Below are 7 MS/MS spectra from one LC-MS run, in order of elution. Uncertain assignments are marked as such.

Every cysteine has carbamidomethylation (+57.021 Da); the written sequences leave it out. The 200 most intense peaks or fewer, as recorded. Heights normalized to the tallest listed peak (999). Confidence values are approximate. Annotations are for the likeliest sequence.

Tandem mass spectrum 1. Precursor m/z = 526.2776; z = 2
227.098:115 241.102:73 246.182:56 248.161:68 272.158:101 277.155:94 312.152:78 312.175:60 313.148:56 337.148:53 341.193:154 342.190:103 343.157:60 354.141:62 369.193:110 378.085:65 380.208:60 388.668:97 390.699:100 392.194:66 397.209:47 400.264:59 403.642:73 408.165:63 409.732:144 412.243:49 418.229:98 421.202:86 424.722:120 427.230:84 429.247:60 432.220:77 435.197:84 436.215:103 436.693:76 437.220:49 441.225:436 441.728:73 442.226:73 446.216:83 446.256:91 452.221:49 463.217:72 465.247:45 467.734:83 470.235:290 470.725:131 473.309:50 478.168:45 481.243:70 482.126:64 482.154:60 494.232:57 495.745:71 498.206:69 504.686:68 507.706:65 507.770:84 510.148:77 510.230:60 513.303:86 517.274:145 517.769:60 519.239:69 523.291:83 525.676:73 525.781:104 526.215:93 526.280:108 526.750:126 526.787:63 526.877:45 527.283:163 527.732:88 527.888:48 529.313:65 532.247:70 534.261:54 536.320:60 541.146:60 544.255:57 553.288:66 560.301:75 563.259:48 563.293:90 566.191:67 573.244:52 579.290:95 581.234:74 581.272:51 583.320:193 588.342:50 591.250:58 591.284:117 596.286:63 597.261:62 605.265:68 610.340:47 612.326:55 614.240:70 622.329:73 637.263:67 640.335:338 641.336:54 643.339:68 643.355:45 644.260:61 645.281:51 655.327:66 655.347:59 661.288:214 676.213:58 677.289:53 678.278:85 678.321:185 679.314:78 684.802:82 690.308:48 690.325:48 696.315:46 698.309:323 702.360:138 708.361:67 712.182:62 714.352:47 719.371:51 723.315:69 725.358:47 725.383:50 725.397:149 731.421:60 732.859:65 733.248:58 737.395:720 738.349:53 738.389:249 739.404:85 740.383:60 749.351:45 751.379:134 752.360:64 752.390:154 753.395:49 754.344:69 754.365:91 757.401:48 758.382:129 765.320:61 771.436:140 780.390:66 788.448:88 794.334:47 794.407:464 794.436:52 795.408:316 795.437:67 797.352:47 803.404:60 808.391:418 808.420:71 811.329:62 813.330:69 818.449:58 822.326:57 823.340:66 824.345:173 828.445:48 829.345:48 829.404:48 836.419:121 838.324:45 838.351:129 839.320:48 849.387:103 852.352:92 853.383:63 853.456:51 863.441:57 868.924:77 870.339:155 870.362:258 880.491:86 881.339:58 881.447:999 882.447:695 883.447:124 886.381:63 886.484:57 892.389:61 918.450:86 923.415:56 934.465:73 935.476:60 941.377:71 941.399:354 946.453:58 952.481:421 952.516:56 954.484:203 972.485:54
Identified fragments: 313.148 [internal ASGP], 341.193 [y3], 369.193 [y7 2+], 397.209 [internal PGLE], 424.722 [b9 2+], 432.220 [y9-H2O 2+], 441.225 [y9 2+], 441.728 [y9 2+ M+1], 442.226 [y9 2+ M+2], 452.221 [y4-H2O], 467.734 [y10-H2O 2+], 470.235 [y4], 517.274 [precursor-H2O 2+], 517.769 [precursor-NH3 2+], 526.280 [precursor 2+], 526.787 [precursor 2+ M+1], 583.320 [y5], 591.284 [internal PGLEHG], 622.329 [y6-H2O], 640.335 [y6], 641.336 [y6 M+1], 719.371 [y7-H2O], 737.395 [y7], 794.407 [y8], 795.408 [y8 M+1], 863.441 [y9-H2O], 881.447 [y9], 882.447 [y9 M+1], 883.447 [y9 M+2], 934.465 [y10-H2O], 935.476 [y10-H2O M+1], 952.481 [y10]
Best match: VASGPGLEHGK 99%
Modifications: none
Precursor error: -4.9 ppm
From protein: Filamin-B (FLNB, O75369)
Protein positions: 1137-1147
Termini: one end was not made by the enzyme

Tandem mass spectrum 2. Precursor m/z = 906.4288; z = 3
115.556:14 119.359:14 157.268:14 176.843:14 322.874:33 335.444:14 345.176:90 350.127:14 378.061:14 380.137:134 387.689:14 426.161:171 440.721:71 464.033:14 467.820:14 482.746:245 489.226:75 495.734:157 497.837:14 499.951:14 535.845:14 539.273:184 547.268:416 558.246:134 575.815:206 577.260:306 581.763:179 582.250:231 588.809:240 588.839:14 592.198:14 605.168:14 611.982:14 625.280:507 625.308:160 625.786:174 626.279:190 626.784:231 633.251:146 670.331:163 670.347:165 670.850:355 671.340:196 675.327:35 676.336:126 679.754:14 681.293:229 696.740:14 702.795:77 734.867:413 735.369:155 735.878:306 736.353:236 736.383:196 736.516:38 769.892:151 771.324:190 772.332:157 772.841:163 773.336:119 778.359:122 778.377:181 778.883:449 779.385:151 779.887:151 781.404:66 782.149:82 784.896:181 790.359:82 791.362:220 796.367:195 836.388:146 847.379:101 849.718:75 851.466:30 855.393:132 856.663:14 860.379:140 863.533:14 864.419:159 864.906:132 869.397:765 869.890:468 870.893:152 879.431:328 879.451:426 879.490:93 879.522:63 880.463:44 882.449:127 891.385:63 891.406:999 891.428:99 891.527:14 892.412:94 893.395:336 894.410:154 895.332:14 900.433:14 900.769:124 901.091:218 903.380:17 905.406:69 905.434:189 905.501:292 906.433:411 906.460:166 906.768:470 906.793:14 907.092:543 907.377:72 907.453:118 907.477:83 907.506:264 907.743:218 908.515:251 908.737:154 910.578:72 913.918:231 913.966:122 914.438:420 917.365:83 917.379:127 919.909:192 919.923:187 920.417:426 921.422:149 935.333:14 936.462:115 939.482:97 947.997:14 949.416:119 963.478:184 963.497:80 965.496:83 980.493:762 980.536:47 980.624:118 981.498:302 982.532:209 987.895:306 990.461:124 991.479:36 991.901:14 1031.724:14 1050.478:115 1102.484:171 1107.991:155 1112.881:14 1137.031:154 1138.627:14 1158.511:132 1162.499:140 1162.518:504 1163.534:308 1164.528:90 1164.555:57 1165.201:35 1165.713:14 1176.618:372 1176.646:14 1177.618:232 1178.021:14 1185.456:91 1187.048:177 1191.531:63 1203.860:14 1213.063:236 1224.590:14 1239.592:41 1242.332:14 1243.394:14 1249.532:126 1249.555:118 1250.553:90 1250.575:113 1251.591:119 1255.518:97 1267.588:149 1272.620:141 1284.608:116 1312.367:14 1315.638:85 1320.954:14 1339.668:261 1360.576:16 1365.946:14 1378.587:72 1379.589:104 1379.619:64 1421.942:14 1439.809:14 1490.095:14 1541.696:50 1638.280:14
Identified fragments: 495.734 [y9 2+], 539.273 [b10 2+], 547.268 [y5], 581.763 [y11 2+], 588.809 [b11 2+], 625.280 [y12 2+], 625.786 [y12 2+ M+1], 670.347 [b12 2+], 675.327 [y6], 681.293 [y13-NH3 2+], 734.867 [b13 2+], 735.369 [b13 2+ M+1], 771.324 [y14 2+], 778.377 [b14 2+], 790.359 [y7], 855.393 [b16-H2O 2+], 860.379 [y16-H2O 2+], 864.419 [b16 2+], 869.397 [y16 2+], 879.451 [b8], 891.406 [y8], 892.412 [y8 M+1], 900.433 [precursor-H2O 3+], 900.769 [precursor-NH3 3+], 919.923 [y17 2+], 963.478 [b9-NH3], 980.493 [b9], 981.498 [b9 M+1], 990.461 [y9], 1162.518 [y11], 1176.618 [b11], 1177.618 [b11 M+1], 1213.063 [b23-NH3 2+], 1249.555 [y12], 1250.553 [y12 M+1], 1339.668 [b12], 1360.576 [y13-H2O], 1378.587 [y13], 1379.589 [y13 M+1]
Best match: AIALCHNVTPVYESN(+0.98)GVTDQAEAEK 85%
Modifications: deamidation on N15
Precursor error: -0.2 ppm
From protein: Probable phospholipid-transporting ATPase IIA (ATP9A, O75110)
Protein positions: 462-486

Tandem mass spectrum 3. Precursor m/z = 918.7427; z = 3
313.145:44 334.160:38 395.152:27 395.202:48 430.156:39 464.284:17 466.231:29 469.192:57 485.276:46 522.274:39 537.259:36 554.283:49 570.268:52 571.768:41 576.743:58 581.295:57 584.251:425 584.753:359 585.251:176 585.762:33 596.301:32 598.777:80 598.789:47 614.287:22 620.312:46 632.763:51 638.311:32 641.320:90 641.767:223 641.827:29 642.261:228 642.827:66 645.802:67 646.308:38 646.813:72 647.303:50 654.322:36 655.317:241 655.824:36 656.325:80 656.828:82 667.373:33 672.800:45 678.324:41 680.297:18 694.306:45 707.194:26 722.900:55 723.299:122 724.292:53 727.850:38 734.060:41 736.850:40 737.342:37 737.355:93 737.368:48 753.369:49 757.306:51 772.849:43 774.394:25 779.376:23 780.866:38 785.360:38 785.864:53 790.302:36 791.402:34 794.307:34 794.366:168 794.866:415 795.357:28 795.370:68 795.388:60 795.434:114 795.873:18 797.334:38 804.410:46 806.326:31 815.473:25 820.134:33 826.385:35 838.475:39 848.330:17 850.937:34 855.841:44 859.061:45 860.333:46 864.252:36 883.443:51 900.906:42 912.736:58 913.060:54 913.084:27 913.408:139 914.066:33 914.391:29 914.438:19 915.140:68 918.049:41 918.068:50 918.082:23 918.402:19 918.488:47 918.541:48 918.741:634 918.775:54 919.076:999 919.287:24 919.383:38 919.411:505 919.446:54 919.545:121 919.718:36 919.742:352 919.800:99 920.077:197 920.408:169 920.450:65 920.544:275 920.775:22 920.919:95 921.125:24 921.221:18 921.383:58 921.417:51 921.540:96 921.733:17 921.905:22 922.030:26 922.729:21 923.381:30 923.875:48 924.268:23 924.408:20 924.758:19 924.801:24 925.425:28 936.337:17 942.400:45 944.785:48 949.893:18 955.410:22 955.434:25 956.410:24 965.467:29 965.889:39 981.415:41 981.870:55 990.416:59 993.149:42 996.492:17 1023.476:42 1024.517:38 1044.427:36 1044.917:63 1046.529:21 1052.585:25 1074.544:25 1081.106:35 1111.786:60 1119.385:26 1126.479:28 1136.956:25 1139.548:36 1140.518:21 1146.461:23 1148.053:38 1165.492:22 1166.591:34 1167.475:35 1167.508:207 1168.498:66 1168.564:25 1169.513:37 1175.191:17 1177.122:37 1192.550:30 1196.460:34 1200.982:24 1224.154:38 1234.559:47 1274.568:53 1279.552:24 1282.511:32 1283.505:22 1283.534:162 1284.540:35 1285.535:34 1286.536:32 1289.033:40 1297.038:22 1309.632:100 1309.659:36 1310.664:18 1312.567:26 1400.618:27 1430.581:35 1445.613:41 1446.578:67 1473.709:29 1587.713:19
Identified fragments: 464.284 [y4], 466.231 [b5-NH3], 537.259 [b6-NH3], 554.283 [b6], 570.268 [b11 2+], 584.251 [y10 2+], 584.753 [y10 2+ M+1], 585.251 [y10 2+ M+2], 596.301 [internal PEGALQ], 598.777 [b12 2+], 632.763 [y11-H2O 2+], 641.767 [y11 2+], 646.813 [b13-NH3 2+], 655.317 [b13 2+], 655.824 [b13 2+ M+1], 667.373 [b7], 723.299 [y12 2+], 727.850 [b14-H2O 2+], 736.850 [b14 2+], 785.360 [b15-H2O 2+], 785.864 [b15-NH3 2+], 794.366 [b15 2+], 795.388 [y7], 795.434 [b8], 912.736 [precursor-H2O 3+], 913.084 [precursor-NH3 3+], 918.741 [precursor 3+], 919.076 [precursor 3+ M+1], 919.411 [precursor 3+ M+2], 923.381 [y16 2+], 923.875 [y16 2+ M+1], 955.410 [y8], 956.410 [y8 M+1], 1024.517 [b10], 1044.427 [y18 2+], 1136.956 [b21-H2O 2+], 1139.548 [b11], 1165.492 [b22-H2O 2+], 1167.508 [y10], 1282.511 [y11], 1283.505 [y11 M+1], 1309.632 [b13], 1587.713 [b15]
Best match: AKPEGALQNN(+0.98)DGLYDPDCDESGLFK 50%; or AKPEGALQN(+0.98)NDGLYDPDCDESGLFK 40%
These differ only in where the modification sits.
From protein: Epithelial cell adhesion molecule (EPCAM, P16422)
Protein positions: 82-106

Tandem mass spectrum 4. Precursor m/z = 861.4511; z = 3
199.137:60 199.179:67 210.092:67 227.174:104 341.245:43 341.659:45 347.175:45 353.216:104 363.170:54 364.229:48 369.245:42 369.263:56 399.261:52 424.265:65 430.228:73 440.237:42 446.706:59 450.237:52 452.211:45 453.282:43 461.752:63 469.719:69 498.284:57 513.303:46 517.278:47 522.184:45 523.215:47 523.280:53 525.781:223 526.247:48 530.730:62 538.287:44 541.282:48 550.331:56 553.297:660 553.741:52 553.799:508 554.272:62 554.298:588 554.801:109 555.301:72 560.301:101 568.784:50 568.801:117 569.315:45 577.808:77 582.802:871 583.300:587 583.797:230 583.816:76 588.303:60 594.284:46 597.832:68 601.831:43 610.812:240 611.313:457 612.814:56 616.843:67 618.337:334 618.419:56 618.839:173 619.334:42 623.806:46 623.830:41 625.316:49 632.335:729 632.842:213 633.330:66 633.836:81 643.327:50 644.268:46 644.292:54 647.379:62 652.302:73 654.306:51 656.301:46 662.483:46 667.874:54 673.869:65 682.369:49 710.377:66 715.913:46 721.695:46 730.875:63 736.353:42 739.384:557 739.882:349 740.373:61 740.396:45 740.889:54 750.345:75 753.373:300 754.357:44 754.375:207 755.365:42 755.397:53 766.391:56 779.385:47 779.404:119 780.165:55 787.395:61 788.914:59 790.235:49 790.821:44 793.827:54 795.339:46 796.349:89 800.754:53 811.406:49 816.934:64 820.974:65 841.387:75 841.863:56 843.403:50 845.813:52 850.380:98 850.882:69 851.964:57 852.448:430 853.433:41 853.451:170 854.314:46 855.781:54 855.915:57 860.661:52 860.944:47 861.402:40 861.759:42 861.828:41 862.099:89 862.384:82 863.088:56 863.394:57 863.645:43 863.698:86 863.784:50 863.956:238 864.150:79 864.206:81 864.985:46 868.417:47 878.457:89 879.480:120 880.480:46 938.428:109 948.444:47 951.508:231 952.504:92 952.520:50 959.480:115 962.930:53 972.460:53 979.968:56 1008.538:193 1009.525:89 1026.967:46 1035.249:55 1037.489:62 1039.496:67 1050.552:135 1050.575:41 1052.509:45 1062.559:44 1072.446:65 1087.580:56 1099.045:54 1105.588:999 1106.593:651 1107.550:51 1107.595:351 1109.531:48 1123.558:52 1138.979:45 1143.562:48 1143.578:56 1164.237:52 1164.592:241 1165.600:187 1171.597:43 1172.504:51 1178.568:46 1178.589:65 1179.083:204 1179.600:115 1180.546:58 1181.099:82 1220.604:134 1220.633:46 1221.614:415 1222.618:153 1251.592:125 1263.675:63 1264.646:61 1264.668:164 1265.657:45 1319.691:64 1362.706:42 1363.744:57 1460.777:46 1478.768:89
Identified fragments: no assignments
Best match: unknown

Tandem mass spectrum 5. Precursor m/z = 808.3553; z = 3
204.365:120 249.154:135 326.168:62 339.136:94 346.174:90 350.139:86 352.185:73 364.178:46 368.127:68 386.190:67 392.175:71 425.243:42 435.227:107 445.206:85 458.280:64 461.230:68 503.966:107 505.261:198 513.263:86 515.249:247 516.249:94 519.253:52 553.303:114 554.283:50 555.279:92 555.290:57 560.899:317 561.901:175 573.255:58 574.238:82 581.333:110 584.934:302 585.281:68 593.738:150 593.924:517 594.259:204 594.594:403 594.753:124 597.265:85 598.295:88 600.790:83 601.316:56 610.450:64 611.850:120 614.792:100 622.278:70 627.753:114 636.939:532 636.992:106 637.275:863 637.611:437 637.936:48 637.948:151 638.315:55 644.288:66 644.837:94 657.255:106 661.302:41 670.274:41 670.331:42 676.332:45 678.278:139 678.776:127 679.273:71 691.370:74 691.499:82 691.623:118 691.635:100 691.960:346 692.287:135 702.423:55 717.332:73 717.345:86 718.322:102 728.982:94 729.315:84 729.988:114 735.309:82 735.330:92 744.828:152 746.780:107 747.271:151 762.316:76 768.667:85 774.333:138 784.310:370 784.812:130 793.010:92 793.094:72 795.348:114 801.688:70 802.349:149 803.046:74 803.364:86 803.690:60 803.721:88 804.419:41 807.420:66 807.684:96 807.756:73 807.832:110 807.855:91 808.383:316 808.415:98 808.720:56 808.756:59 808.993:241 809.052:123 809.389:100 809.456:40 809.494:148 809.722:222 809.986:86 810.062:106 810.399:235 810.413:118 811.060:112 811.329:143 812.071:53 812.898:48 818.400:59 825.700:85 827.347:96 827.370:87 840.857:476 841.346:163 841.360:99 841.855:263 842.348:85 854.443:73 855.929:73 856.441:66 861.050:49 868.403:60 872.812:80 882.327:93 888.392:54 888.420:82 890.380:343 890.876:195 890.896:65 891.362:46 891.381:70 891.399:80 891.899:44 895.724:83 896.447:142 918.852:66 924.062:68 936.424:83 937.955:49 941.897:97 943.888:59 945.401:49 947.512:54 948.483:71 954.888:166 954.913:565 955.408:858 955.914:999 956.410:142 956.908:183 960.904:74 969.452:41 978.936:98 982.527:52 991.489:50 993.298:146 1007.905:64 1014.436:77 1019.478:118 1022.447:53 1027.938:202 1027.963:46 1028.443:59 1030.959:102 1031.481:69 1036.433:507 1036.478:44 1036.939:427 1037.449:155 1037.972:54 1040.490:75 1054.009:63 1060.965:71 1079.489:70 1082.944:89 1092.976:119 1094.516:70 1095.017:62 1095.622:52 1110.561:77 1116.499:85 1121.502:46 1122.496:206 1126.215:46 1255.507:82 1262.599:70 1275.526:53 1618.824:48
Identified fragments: 352.185 [y3], 515.249 [y4], 516.249 [y4 M+1], 627.753 [b11 2+], 644.288 [y5], 678.278 [b12 2+], 678.776 [b12 2+ M+1], 679.273 [b12 2+ M+2], 784.310 [b14 2+], 784.812 [b14 2+ M+1], 802.349 [precursor-H2O 3+], 840.857 [b15 2+], 841.360 [b15 2+ M+1], 856.441 [y7], 890.380 [b16 2+], 890.876 [b16 2+ M+1], 891.381 [b16 2+ M+2], 954.913 [b17 2+], 955.408 [b17 2+ M+1], 955.914 [b17 2+ M+2], 956.410 [b17 2+ M+3], 1036.433 [b18 2+], 1036.939 [b18 2+ M+1], 1037.449 [b18 2+ M+2], 1092.976 [b19 2+], 1121.502 [b20 2+]
Best match: HGEGGHYHYDTTPDIVEYLGY 85%
Modifications: none
Precursor error: -2.5 ppm
From protein: Ester hydrolase C11orf54 (C11orf54, Q9H0W9)
Protein positions: 273-293
Termini: one end was not made by the enzyme

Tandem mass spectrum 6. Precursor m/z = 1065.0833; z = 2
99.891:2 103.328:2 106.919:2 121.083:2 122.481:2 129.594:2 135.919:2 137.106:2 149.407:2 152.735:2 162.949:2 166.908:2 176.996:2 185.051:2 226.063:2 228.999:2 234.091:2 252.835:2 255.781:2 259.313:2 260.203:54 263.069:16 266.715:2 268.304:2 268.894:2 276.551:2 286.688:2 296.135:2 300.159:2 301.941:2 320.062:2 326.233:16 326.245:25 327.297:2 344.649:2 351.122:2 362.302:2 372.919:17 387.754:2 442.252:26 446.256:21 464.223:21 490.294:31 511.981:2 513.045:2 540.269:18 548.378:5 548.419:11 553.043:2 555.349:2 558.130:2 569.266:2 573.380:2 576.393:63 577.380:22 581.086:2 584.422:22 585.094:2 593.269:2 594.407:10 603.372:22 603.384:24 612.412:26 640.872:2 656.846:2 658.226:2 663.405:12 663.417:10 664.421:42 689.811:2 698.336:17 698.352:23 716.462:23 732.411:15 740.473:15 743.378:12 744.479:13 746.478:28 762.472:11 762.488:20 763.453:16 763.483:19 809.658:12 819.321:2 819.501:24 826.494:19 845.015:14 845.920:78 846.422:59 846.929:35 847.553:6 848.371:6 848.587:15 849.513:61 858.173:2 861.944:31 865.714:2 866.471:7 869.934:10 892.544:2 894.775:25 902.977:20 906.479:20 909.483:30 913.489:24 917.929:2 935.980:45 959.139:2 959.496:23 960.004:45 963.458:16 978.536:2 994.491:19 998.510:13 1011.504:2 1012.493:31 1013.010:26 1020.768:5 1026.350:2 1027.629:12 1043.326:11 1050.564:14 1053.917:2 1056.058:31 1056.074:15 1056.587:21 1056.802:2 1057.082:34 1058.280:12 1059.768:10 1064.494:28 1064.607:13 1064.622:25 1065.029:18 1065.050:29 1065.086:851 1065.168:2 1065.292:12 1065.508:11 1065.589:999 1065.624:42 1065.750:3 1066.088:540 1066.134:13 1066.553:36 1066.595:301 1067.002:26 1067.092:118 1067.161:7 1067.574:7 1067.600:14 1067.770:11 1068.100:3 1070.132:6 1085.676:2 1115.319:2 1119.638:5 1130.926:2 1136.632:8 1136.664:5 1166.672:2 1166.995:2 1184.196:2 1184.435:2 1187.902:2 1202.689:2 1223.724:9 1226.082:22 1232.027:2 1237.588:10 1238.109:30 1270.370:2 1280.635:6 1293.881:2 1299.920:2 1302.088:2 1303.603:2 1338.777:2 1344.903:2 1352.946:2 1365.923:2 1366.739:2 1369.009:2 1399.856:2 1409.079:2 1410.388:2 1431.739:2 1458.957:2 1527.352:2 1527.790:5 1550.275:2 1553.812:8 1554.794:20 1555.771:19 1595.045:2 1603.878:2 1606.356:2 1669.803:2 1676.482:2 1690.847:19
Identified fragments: 326.245 [b3], 490.294 [y4], 576.393 [b5], 603.372 [y5], 663.417 [b6], 732.411 [y6], 744.479 [b7-H2O], 762.488 [b7], 845.920 [y16 2+], 846.422 [y16 2+ M+1], 846.929 [y16 2+ M+2], 849.513 [b8], 906.479 [y8], 1056.074 [precursor-H2O 2+], 1056.587 [precursor-NH3 2+], 1057.082 [precursor-NH3 2+ M+1], 1065.086 [precursor 2+], 1136.664 [b11], 1223.724 [b12], 1280.635 [y12], 1553.812 [y15], 1690.847 [y16]
Best match: LVLLHSVSSSLSSSELTELK 99%
Modifications: none
Precursor error: -5.0 ppm
From protein: FAS-associated death domain protein (FADD, Q13158)
Protein positions: 5-24
Termini: one end was not made by the enzyme

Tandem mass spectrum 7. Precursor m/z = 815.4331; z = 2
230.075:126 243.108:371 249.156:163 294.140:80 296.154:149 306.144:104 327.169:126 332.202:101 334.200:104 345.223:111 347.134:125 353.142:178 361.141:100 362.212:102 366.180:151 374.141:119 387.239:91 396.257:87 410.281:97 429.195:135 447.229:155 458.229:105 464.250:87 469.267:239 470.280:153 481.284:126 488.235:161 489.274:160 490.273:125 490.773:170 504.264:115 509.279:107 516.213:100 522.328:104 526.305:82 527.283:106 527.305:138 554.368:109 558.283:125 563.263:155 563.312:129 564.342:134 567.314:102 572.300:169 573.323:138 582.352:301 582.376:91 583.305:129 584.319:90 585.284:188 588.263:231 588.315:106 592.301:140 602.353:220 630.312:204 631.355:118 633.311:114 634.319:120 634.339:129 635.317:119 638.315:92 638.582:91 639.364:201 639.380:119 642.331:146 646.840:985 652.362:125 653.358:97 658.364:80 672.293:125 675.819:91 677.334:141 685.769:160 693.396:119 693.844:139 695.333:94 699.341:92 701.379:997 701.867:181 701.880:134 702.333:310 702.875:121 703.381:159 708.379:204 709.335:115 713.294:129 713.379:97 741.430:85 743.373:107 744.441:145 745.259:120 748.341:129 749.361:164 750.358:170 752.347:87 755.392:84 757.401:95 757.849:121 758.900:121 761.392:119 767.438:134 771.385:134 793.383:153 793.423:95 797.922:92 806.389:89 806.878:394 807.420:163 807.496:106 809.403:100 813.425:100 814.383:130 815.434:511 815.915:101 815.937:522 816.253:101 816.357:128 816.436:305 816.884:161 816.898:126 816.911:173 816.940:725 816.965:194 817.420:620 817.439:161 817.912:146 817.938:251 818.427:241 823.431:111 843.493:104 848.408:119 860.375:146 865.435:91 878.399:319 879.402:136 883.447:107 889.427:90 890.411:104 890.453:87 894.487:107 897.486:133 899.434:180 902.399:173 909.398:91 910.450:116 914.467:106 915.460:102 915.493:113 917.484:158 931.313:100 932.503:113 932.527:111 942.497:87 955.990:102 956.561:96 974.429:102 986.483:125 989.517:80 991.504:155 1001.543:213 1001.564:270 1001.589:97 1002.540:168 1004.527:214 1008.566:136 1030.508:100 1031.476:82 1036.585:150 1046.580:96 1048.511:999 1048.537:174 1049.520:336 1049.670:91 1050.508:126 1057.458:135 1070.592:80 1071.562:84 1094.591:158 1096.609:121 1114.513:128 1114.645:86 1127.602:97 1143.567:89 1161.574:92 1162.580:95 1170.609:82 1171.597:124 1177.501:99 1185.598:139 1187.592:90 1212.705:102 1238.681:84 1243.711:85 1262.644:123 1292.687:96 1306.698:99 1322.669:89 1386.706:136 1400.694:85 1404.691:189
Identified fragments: 469.267 [b5], 554.368 [a6], 564.342 [b6-H2O], 572.300 [y10-H2O 2+], 582.352 [b6], 634.339 [y5], 639.380 [b7], 693.844 [y13-NH3 2+], 749.361 [y6], 758.900 [y14 2+], 815.434 [precursor 2+], 815.937 [precursor 2+ M+1], 816.436 [precursor 2+ M+2], 878.399 [y7], 879.402 [y7 M+1], 991.504 [y8], 1030.508 [y9-H2O], 1048.511 [y9], 1049.520 [y9 M+1], 1143.567 [y10-H2O], 1161.574 [y10], 1162.580 [y10 M+1], 1238.681 [b12-H2O], 1386.706 [b13-NH3]
Best match: LLGGQIGLEDFIFAH 80%

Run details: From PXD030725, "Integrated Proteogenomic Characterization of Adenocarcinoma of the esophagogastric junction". Organism of origin: Homo sapiens. Sample conditions: material: esophagogastric junction tissue. The proteins had been digested by trypsin. Mass spectrometer: autoflex.